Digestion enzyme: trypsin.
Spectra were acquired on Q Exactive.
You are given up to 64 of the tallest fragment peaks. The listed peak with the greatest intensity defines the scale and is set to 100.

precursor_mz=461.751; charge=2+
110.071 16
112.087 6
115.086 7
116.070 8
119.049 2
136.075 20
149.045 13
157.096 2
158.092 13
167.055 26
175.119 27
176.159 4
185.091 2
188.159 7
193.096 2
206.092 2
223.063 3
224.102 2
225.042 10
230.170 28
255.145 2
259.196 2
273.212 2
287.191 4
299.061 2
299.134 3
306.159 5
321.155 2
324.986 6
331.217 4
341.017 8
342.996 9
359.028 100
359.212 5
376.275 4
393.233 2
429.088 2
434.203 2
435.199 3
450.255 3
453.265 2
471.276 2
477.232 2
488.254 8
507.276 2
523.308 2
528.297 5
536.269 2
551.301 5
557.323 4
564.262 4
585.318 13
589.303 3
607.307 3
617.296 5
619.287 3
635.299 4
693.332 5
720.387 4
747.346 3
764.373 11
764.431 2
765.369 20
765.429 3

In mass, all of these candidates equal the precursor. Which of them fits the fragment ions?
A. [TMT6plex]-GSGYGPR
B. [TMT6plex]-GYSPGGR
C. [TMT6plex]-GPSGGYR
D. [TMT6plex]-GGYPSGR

It is C, [TMT6plex]-GPSGGYR. Series b and y, matched ions: 2 for A, 3 for B, 5 for C and 3 for D.

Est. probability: 0.95
Labelled peaks:
imm. R-NH3: 112.09
imm. Y: 136.08
y1-NH3: 158.09
y1: 175.12
tag ion: 230.17
a1: 259.20
b1: 287.19
y2-NH3: 321.16
y4-NH3: 435.20
b3-H2O: 453.27
b3: 471.28
b4: 528.30
a5: 557.32
b5: 585.32
y6-NH3: 619.29